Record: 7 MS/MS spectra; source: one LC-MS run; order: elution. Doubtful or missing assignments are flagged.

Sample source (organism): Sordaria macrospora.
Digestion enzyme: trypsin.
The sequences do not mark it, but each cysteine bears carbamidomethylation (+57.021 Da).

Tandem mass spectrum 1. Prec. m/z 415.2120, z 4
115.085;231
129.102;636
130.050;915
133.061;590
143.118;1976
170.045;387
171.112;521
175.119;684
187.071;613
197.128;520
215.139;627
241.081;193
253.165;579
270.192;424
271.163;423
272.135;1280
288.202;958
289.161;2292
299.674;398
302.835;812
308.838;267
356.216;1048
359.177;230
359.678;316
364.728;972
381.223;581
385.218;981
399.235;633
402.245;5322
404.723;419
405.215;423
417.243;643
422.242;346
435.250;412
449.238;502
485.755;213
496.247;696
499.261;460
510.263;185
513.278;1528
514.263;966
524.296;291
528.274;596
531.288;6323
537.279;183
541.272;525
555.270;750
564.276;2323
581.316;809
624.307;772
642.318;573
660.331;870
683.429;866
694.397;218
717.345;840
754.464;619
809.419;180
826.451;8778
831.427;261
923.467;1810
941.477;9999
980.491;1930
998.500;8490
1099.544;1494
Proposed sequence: DM[+15.9949]LIEVDGKQQ[-17.0265]NLR
P(correct): 55%
Close rivals: DM[+15.9949]LIEVDGKQQN[-17.0265]LR, 15%
Interpreted peaks (top candidate):
115.085;231 (?)
129.102;636 (?)
130.050;915 (?)
133.061;590 (?)
143.118;1976 (?)
170.045;387 (?)
171.112;521 (?)
175.119;684 (y1)
187.071;613 (?)
197.128;520 (?)
215.139;627 (?)
241.081;193 (?)
253.165;579 (?)
270.192;424 (y2-H2O)
271.163;423 (?)
272.135;1280 (?)
288.202;958 (y2)
289.161;2292 (?)
299.674;398 (?)
302.835;812 (?)
308.838;267 (?)
356.216;1048 (int LIE)
359.177;230 (?)
359.678;316 (?)
364.728;972 (?)
381.223;581 (?)
385.218;981 (y6^2)
399.235;633 (?)
402.245;5322 (y3)
404.723;419 (?)
405.215;423 (y7-NH3^2)
417.243;643 (?)
422.242;346 (?)
435.250;412 (?)
449.238;502 (?)
485.755;213 (?)
496.247;696 (y4-NH3)
499.261;460 (?)
510.263;185 (?)
513.278;1528 (y4)
514.263;966 (?)
524.296;291 (?)
528.274;596 (?)
531.288;6323 (?)
537.279;183 (?)
541.272;525 (?)
555.270;750 (?)
564.276;2323 (b10-H2O^2)
581.316;809 (?)
624.307;772 (y5-NH3)
642.318;573 (?)
660.331;870 (?)
683.429;866 (?)
694.397;218 (?)
717.345;840 (b6)
754.464;619 (?)
809.419;180 (y7-NH3)
826.451;8778 (y7)
831.427;261 (?)
923.467;1810 (y8-H2O)
941.477;9999 (y8)
980.491;1930 (?)
998.500;8490 (?)
1099.544;1494 (?)

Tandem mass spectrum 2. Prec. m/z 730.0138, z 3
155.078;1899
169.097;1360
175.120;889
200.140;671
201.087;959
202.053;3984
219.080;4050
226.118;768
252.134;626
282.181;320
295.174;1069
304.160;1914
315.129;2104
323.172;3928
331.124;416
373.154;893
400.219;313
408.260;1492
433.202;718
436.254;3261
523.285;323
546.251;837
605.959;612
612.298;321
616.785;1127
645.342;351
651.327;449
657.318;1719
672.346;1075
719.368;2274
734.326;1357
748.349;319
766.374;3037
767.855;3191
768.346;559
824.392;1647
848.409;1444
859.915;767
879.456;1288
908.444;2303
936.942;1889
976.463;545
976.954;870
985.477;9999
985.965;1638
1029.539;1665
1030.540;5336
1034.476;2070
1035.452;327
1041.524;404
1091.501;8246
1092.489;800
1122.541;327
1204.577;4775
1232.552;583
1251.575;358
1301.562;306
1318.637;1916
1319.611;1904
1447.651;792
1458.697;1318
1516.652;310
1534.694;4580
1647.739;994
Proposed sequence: AM[+15.9949]PGPAISQN[+0.9840]IGGEEGTKEER
P(correct): 90%
Close rivals: AM[+15.9949]PGPAISQ[+0.9840]NIGGEEGTKEER, 5%
Interpreted peaks (top candidate):
155.078;1899 (?)
169.097;1360 (int PA)
175.120;889 (y1)
200.140;671 (?)
201.087;959 (?)
202.053;3984 (?)
219.080;4050 (b2)
226.118;768 (int GPA)
252.134;626 (b3-CH4SO)
282.181;320 (int PAI)
295.174;1069 (?)
304.160;1914 (y2)
315.129;2104 (?)
323.172;3928 (int PGPA)
331.124;416 (int SQN[+0.9840])
373.154;893 (b4)
400.219;313 (int AISQ)
408.260;1492 (?)
433.202;718 (y3)
436.254;3261 (int PGPAI)
523.285;323 (int PGPAIS)
546.251;837 (y10^2)
605.959;612 (?)
612.298;321 (int PAISQN[+0.9840])
616.785;1127 (?)
645.342;351 (?)
651.327;449 (?)
657.318;1719 (y19^3)
672.346;1075 (?)
719.368;2274 (y6)
734.326;1357 (?)
748.349;319 (?)
766.374;3037 (?)
767.855;3191 (y14^2)
768.346;559 (?)
824.392;1647 (y15^2)
848.409;1444 (y7)
859.915;767 (y16^2)
879.456;1288 (?)
908.444;2303 (y17^2)
936.942;1889 (y18^2)
976.463;545 (y19-H2O^2)
976.954;870 (y19-NH3^2)
985.477;9999 (y19^2)
985.965;1638 (?)
1029.539;1665 (?)
1030.540;5336 (?)
1034.476;2070 (y9)
1035.452;327 (?)
1041.524;404 (?)
1091.501;8246 (y10)
1092.489;800 (?)
1122.541;327 (?)
1204.577;4775 (y11)
1232.552;583 (?)
1251.575;358 (?)
1301.562;306 (?)
1318.637;1916 (?)
1319.611;1904 (y12)
1447.651;792 (y13)
1458.697;1318 (?)
1516.652;310 (?)
1534.694;4580 (y14)
1647.739;994 (?)

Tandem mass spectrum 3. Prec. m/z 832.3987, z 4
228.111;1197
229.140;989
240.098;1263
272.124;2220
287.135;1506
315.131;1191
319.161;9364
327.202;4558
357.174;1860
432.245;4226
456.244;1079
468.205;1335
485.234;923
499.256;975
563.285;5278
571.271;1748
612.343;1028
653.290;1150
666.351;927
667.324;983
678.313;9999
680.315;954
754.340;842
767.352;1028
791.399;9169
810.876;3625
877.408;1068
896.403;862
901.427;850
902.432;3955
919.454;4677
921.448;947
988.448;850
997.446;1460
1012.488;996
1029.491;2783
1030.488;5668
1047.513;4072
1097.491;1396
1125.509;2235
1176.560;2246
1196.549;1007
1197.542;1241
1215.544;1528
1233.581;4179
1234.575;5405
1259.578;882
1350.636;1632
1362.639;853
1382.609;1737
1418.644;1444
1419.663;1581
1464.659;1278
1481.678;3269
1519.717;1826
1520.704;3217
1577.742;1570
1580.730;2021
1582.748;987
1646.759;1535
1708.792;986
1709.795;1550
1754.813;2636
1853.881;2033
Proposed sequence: NIVGDLAQSGSIGHNNMVTGQGEQQLDMIN[+0.9840]GK
P(correct): 95%
Interpreted peaks:
228.111;1197 (?)
229.140;989 (?)
240.098;1263 (?)
272.124;2220 (int VGD)
287.135;1506 (int AQS)
315.131;1191 (int QGE)
319.161;9364 (y3)
327.202;4558 (b3)
357.174;1860 (int QLD)
432.245;4226 (y4)
456.244;1079 (?)
468.205;1335 (?)
485.234;923 (int QQLD)
499.256;975 (b5)
563.285;5278 (y5)
571.271;1748 (?)
612.343;1028 (b6)
653.290;1150 (?)
666.351;927 (b7-NH3)
667.324;983 (?)
678.313;9999 (y6)
680.315;954 (?)
754.340;842 (?)
767.352;1028 (?)
791.399;9169 (y7)
810.876;3625 (?)
877.408;1068 (?)
896.403;862 (?)
901.427;850 (?)
902.432;3955 (y8-NH3)
919.454;4677 (y8)
921.448;947 (?)
988.448;850 (?)
997.446;1460 (?)
1012.488;996 (?)
1029.491;2783 (y9-H2O)
1030.488;5668 (y9-NH3)
1047.513;4072 (y9)
1097.491;1396 (?)
1125.509;2235 (?)
1176.560;2246 (y10)
1196.549;1007 (?)
1197.542;1241 (?)
1215.544;1528 (?)
1233.581;4179 (y11)
1234.575;5405 (y11 13C)
1259.578;882 (b25-H2O^2)
1350.636;1632 (?)
1362.639;853 (?)
1382.609;1737 (?)
1418.644;1444 (y13)
1419.663;1581 (?)
1464.659;1278 (?)
1481.678;3269 (?)
1519.717;1826 (y14)
1520.704;3217 (?)
1577.742;1570 (b16)
1580.730;2021 (?)
1582.748;987 (?)
1646.759;1535 (?)
1708.792;986 (b17)
1709.795;1550 (b17 13C)
1754.813;2636 (?)
1853.881;2033 (?)

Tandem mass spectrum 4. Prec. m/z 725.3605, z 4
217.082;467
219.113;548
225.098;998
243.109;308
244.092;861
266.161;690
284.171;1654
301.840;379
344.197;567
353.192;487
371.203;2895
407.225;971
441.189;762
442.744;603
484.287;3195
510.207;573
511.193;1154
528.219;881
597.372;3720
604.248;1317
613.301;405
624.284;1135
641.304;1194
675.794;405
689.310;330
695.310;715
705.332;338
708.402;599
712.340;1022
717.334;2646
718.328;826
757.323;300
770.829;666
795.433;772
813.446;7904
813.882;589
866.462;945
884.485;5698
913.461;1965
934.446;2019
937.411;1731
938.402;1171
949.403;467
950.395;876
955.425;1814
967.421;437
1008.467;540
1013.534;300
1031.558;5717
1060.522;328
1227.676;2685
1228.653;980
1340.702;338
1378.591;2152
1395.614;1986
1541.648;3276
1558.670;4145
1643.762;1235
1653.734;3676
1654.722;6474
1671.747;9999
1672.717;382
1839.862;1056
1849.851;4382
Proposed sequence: QDFHIAGES[-18.0106]YAGHYIPVFASEILSHK
P(correct): 55%
Close rivals: QDFHIAGE[-18.0106]SYAGHYIPVFASEILSHK, 30%
Interpreted peaks (top candidate):
217.082;467 (int SE)
219.113;548 (int FA)
225.098;998 (int SH)
243.109;308 (?)
244.092;861 (b2)
266.161;690 (y2-H2O)
284.171;1654 (y2)
301.840;379 (?)
344.197;567 (int PVF)
353.192;487 (y3-H2O)
371.203;2895 (y3)
407.225;971 (y7^2)
441.189;762 (b8-NH3^2)
442.744;603 (y8^2)
484.287;3195 (y4)
510.207;573 (b4-H2O)
511.193;1154 (b4-NH3)
528.219;881 (b4)
597.372;3720 (y5)
604.248;1317 (?)
613.301;405 (?)
624.284;1135 (b5-NH3)
641.304;1194 (b5)
675.794;405 (?)
689.310;330 (?)
695.310;715 (b6-NH3)
705.332;338 (?)
708.402;599 (y6-H2O)
712.340;1022 (b6)
717.334;2646 (?)
718.328;826 (?)
757.323;300 (?)
770.829;666 (b14-H2O^2)
795.433;772 (y7-H2O)
813.446;7904 (y7)
813.882;589 (?)
866.462;945 (?)
884.485;5698 (y8)
913.461;1965 (?)
934.446;2019 (b17^2)
937.411;1731 (?)
938.402;1171 (?)
949.403;467 (?)
950.395;876 (b9-NH3)
955.425;1814 (?)
967.421;437 (b9)
1008.467;540 (?)
1013.534;300 (y9-H2O)
1031.558;5717 (y9)
1060.522;328 (?)
1227.676;2685 (y11)
1228.653;980 (?)
1340.702;338 (?)
1378.591;2152 (b13-NH3)
1395.614;1986 (b13)
1541.648;3276 (b14-NH3)
1558.670;4145 (b14)
1643.762;1235 (a15)
1653.734;3676 (b15-H2O)
1654.722;6474 (b15-NH3)
1671.747;9999 (b15)
1672.717;382 (?)
1839.862;1056 (?)
1849.851;4382 (b17-H2O)

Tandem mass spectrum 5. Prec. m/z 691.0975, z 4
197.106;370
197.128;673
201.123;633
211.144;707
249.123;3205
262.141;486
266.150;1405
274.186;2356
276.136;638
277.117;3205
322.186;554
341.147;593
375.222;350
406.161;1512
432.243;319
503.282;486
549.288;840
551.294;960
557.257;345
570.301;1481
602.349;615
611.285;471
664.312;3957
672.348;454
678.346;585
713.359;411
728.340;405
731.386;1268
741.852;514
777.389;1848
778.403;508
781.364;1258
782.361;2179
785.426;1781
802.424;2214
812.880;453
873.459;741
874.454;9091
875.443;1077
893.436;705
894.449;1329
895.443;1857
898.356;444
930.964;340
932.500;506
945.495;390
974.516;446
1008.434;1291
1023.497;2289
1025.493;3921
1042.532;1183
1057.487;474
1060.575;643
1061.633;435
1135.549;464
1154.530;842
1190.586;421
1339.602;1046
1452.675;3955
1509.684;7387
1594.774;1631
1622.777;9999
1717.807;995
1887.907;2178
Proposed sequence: VAPDQLPPLPANEELPPAPIDSSIDK plus a potassium ion in place of a proton (+37.956 Da), site not determined
P(correct): 40%
Interpreted peaks:
197.106;370 (?)
197.128;673 (?)
201.123;633 (int SI)
211.144;707 (int LP)
249.123;3205 (?)
262.141;486 (y2)
266.150;1405 (int PPA)
274.186;2356 (?)
276.136;638 (?)
277.117;3205 (?)
322.186;554 (?)
341.147;593 (?)
375.222;350 (y3)
406.161;1512 (?)
432.243;319 (?)
503.282;486 (?)
549.288;840 (y5)
551.294;960 (?)
557.257;345 (?)
570.301;1481 (y11^2)
602.349;615 (?)
611.285;471 (?)
664.312;3957 (y6)
672.348;454 (?)
678.346;585 (?)
713.359;411 (?)
728.340;405 (?)
731.386;1268 (?)
741.852;514 (?)
777.389;1848 (y7)
778.403;508 (?)
781.364;1258 (?)
782.361;2179 (?)
785.426;1781 (?)
802.424;2214 (?)
812.880;453 (?)
873.459;741 (?)
874.454;9091 (y8)
875.443;1077 (?)
893.436;705 (?)
894.449;1329 (?)
895.443;1857 (?)
898.356;444 (?)
930.964;340 (?)
932.500;506 (?)
945.495;390 (y9)
974.516;446 (?)
1008.434;1291 (?)
1023.497;2289 (?)
1025.493;3921 (?)
1042.532;1183 (y10)
1057.487;474 (?)
1060.575;643 (?)
1061.633;435 (?)
1135.549;464 (?)
1154.530;842 (?)
1190.586;421 (?)
1339.602;1046 (?)
1452.675;3955 (?)
1509.684;7387 (b14)
1594.774;1631 (a15)
1622.777;9999 (b15)
1717.807;995 (?)
1887.907;2178 (b18)

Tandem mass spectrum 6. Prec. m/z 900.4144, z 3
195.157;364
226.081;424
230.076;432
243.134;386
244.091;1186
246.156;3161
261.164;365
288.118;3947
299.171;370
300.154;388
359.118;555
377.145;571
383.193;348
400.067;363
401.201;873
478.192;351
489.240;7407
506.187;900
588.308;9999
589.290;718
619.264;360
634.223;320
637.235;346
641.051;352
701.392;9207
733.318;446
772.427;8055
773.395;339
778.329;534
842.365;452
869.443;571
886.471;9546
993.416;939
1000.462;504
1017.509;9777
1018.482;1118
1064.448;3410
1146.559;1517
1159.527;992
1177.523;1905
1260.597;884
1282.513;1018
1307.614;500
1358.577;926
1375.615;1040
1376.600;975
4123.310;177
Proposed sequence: TGELN[+0.9840]SFQDALFDNEMNALVNEAR
P(correct): 70%
Close rivals: TGELNSFQ[+0.9840]DALFDNEMNALVNEAR, 25%
Interpreted peaks (top candidate):
195.157;364 (?)
226.081;424 (?)
230.076;432 (int DN)
243.134;386 (int EL)
244.091;1186 (int QD)
246.156;3161 (y2)
261.164;365 (?)
288.118;3947 (b3)
299.171;370 (int NAL)
300.154;388 (int GEL)
359.118;555 (int DNE)
377.145;571 (int FDN)
383.193;348 (b4-H2O)
400.067;363 (?)
401.201;873 (b4)
478.192;351 (int N[+0.9840]SFQ)
489.240;7407 (y4)
506.187;900 (int FDNE)
588.308;9999 (y5)
589.290;718 (?)
619.264;360 (?)
634.223;320 (?)
637.235;346 (?)
641.051;352 (?)
701.392;9207 (y6)
733.318;446 (?)
772.427;8055 (y7)
773.395;339 (?)
778.329;534 (?)
842.365;452 (?)
869.443;571 (y8-NH3)
886.471;9546 (y8)
993.416;939 (b9)
1000.462;504 (?)
1017.509;9777 (y9)
1018.482;1118 (?)
1064.448;3410 (b10)
1146.559;1517 (y10)
1159.527;992 (b11-H2O)
1177.523;1905 (b11)
1260.597;884 (y11)
1282.513;1018 (?)
1307.614;500 (?)
1358.577;926 (?)
1375.615;1040 (y12)
1376.600;975 (?)
4123.310;177 (?)

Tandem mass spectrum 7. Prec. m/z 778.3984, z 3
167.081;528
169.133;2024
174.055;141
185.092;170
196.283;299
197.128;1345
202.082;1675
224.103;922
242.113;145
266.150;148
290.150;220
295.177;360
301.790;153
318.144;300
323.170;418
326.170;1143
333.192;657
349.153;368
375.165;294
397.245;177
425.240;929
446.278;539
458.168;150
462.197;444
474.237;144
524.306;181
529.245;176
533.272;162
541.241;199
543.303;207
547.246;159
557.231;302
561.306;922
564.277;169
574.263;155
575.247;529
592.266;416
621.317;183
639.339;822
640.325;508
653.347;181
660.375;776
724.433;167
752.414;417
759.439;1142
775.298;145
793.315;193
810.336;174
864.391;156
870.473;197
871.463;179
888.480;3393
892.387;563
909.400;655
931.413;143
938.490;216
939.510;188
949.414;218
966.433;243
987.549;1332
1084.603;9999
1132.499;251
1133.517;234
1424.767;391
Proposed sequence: SNFSGVW[+31.9898]VGPSVPVEVVDLWK
P(correct): 90%
Interpreted peaks:
167.081;528 (int PS-H2O)
169.133;2024 (int VP-CO)
174.055;141 (?)
185.092;170 (int PS)
196.283;299 (?)
197.128;1345 (int VP)
202.082;1675 (b2)
224.103;922 (int GPS-H2O)
242.113;145 (int GPS)
266.150;148 (?)
290.150;220 (int VW[+31.9898]-CO)
295.177;360 (?)
301.790;153 (?)
318.144;300 (int VW[+31.9898])
323.170;418 (?)
326.170;1143 (int PVE)
333.192;657 (y2)
349.153;368 (b3)
375.165;294 (int GVW[+31.9898])
397.245;177 (?)
425.240;929 (int VPVE)
446.278;539 (y3)
458.168;150 (?)
462.197;444 (int SGVW[+31.9898])
474.237;144 (int GVW[+31.9898]V)
524.306;181 (int PVEVV)
529.245;176 (?)
533.272;162 (?)
541.241;199 (?)
543.303;207 (?)
547.246;159 (?)
557.231;302 (?)
561.306;922 (y4)
564.277;169 (a6)
574.263;155 (b6-H2O)
575.247;529 (b6-NH3)
592.266;416 (b6)
621.317;183 (?)
639.339;822 (int PVEVVD)
640.325;508 (?)
653.347;181 (?)
660.375;776 (y5)
724.433;167 (?)
752.414;417 (?)
759.439;1142 (y6)
775.298;145 (?)
793.315;193 (b7-NH3)
810.336;174 (b7)
864.391;156 (?)
870.473;197 (y7-H2O)
871.463;179 (y15^2)
888.480;3393 (y7)
892.387;563 (b8-NH3)
909.400;655 (b8)
931.413;143 (?)
938.490;216 (?)
939.510;188 (?)
949.414;218 (b9-NH3)
966.433;243 (b9)
987.549;1332 (y8)
1084.603;9999 (y9)
1132.499;251 (b11-H2O)
1133.517;234 (?)
1424.767;391 (y13)